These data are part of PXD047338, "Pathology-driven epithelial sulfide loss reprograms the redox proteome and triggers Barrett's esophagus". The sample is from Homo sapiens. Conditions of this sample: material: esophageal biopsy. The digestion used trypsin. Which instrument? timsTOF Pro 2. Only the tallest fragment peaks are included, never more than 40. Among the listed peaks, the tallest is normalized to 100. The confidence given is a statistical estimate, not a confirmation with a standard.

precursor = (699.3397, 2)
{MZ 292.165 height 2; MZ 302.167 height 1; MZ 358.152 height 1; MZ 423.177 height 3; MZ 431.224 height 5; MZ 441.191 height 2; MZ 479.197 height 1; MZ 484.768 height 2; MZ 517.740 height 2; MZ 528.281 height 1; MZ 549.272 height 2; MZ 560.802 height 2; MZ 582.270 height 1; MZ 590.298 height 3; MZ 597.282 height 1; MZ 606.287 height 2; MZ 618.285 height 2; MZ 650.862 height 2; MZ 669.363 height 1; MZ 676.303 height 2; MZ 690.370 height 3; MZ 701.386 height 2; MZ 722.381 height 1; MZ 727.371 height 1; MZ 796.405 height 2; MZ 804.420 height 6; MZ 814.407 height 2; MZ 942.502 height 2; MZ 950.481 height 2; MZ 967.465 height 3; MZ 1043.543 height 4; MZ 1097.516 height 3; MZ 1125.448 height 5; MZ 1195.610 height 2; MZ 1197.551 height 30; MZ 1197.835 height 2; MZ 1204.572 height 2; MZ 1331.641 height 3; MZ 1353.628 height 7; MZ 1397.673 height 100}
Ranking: {"TVTEYKIDEDGK": "99%"}
Mods: none | Elemental formula: C60H96N14O24 | Monoisotopic mass: 1396.6722 Da | Precursor mass error: -5.2 ppm | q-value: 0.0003 | Protein match: Eukaryotic translation initiation factor 3 subunit G (EIF3G, O75821) | Residues: 66-77 | Neutral mass: 1396.665 Da | Order not shown by the fragments: T1-V2, I7-D8, E9-K12
Peak assignments:
- b3, 302.167
- y6, 676.303
- b6, 722.381
- y7, 804.420
- b8, 950.481
- y8, 967.465
- y10, 1197.551
- prec, 1397.673